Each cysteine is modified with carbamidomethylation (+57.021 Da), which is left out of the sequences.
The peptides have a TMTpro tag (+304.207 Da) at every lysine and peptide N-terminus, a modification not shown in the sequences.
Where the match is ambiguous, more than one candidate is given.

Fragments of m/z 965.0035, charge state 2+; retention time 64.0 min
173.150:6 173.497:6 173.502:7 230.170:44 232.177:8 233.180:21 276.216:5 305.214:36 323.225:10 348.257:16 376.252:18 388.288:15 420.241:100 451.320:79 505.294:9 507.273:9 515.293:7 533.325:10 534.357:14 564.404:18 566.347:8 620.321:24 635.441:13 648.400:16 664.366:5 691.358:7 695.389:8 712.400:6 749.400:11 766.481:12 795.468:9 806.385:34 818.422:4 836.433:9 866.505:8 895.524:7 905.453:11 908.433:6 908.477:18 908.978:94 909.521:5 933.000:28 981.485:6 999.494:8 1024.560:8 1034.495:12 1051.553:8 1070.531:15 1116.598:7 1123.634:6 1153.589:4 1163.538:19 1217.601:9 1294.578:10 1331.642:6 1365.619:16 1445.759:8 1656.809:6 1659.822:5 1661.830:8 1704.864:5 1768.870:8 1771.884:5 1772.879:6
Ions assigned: y1 +K 451.320, y2 +L 564.404, y3 +A 635.441, y4 +M 766.481, y5 +E 895.524, y6 +E 1024.560, y7 +V 1123.634, b1 +A 376.252, b2 +E 505.294, b3 +D 620.321, b4 +A 691.358, b5 +D 806.385, b6 +V 905.453, b7 +E 1034.495, b8 +E 1163.538, b9 +M 1294.578, b10 +A 1365.619, a1 348.257, cleaved tag 305.214
Peptide: AEDADVEEMALK
Estimated probability: 90%
PTMs: only the fixed ones; Theoretical neutral mass: 1928.0058 Da; Precursor error: -6.9 ppm; Explained intensity: 37%; Protein match: O-phosphoseryl-tRNA(Sec) selenium transferase (Sepsecs, A6IJH3); Position in protein: 479-490

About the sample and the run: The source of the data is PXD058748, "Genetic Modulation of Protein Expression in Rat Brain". This sample is of Rattus norvegicus origin. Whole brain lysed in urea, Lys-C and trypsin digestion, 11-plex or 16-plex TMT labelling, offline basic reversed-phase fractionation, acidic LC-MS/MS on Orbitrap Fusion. Conditions of this sample: material: whole brain. Peptides were generated by digestion with trypsin. Instrument = Orbitrap Fusion; fragmentation = HCD.